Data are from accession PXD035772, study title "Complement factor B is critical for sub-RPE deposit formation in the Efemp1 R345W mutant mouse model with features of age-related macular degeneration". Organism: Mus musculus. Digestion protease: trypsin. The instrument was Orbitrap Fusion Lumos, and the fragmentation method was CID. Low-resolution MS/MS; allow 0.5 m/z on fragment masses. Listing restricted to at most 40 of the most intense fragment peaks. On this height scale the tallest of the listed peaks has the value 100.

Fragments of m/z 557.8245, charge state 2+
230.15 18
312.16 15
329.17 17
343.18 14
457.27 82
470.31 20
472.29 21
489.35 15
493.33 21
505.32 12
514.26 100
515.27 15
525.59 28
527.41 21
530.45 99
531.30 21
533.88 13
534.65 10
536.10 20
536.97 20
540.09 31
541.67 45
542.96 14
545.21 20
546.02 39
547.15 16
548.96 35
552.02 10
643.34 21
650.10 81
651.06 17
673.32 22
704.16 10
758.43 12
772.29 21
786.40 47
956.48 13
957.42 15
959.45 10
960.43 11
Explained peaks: 312.16 is y3-NH3, 329.17 is y3, 343.18 is b1, 472.29 is b2, 548.96 is parent-H2O^2, 643.34 is y7, 673.32 is b5, 758.43 is a6, 772.29 is y8, 786.40 is b6
Putative IDs:
1. [TMT6plex]-LESGGIPGR (probable, 95%)
Intensity explained: 21%
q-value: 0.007
Protein: Adenylate cyclase type 8 (Adcy8, P97490)
Location: 538-546
Taxon: Mus musculus
Precursor neutral mass: 1113.634 Da